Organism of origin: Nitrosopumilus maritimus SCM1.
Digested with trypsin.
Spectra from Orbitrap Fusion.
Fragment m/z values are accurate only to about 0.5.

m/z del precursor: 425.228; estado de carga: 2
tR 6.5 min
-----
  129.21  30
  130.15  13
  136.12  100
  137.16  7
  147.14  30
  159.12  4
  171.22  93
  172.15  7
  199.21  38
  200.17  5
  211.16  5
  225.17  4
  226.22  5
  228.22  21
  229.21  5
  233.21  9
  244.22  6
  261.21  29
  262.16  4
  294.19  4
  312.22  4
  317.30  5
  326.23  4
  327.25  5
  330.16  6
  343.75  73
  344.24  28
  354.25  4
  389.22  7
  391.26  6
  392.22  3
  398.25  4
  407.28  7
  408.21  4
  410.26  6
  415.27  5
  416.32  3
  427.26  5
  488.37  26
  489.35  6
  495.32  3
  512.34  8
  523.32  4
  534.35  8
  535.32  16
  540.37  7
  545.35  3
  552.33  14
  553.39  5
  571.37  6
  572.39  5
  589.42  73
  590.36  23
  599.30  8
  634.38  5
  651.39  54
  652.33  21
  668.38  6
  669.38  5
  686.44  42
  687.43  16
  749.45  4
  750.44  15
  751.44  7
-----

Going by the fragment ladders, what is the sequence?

The precursor is at m/z 425.228, its charge is 2+, and its neutral mass is 848.441 Da.

y ladder (C-terminus first), start = water + proton (19.018):
y1 147.14: +128.12 = K/Q
y3 317.30: +170.16 = maybe A + V, or G + L/I; order not shown
y5 488.37: +171.07 = maybe G + N; order not shown
y6 589.42: +101.05 = T
y7 686.44: +97.02 = P
MH+ - last y ion: 163.01 = Y

b series, N-terminal residue first, counted from a proton (1.007):
b2 261.21: +260.20 = maybe E + M, or F + L/I, or L/I + M(+15.99), or P + Y; order not shown
b 590.36: +329.15 = a stretch of undetermined residues
From the final b ion to the whole peptide (MH+ minus water): 241.08 = maybe K/Q + L/I; order not shown

Between the cleavages of b 590.36 and y 317.30, by the precursor mass: 57.20 = G
Between the cleavages of b 590.36 and y 147.14, by the precursor mass: 112.96 = L/I

These singly charged ions give only part of the sequence: YPT[171.07 Da]GL(K/Q). Read L as L or I.

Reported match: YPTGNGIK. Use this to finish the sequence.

171.07 Da is GN, whose residues add up to 171.064.
Total: 848.439 Da calculated, 848.441 Da from the precursor.

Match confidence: 0.99
Peak labels: y1-18 = 129.21, y1 = 147.14, a2 = 233.21, b2 = 261.21, y3 = 317.30, y7^2 = 343.75, b3-18 = 344.24, a4 = 391.26, y5 = 488.37, y5 isotope = 489.35, y6-18 = 571.37, y6 = 589.42, b6 = 590.36, y7-18 = 668.38, y7 = 686.44, y7 isotope = 687.43